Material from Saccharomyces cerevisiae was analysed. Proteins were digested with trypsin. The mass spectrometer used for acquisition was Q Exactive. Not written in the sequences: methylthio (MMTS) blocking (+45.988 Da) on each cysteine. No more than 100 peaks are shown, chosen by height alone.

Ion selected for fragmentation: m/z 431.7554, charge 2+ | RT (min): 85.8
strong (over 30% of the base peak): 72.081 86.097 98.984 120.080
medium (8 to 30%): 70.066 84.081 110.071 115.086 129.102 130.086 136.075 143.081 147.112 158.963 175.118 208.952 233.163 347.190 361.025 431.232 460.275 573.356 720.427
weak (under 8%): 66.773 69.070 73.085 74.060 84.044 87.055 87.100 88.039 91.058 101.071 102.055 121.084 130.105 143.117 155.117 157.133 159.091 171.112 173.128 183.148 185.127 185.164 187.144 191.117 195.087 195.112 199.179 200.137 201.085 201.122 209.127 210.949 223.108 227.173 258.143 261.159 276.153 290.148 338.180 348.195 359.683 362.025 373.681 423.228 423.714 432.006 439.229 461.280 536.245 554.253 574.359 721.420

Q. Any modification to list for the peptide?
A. No modification to report.

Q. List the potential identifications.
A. AAFLLAEK (confidence 99%)

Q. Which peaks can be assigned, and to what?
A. 84.04: Imm-E-H2O | 84.08: Imm-K-NH3 | 86.10: Imm-L/I | 87.10: Imm-L/I M+1 | 102.06: Imm-E | 115.09: a2 | 120.08: Imm-F | 121.08: Imm-F M+1 | 129.10: y1-H2O | 130.09: y1-NH3 | 130.11: y1-H2O M+1 | 143.08: b2 | 147.11: y1 | 157.13: internal-LA-CO | 185.13: internal-LA | 199.18: internal-LL-CO | 201.09: internal-AE | 227.17: internal-LL | 233.16: internal-FL-CO | 258.14: y2-H2O | 261.16: internal-FL | 276.15: y2 | 290.15: b3 | 347.19: y3 | 348.20: y3 M+1 | 460.28: y4 | 461.28: y4 M+1 | 573.36: y5 | 574.36: y5 M+1 | 720.43: y6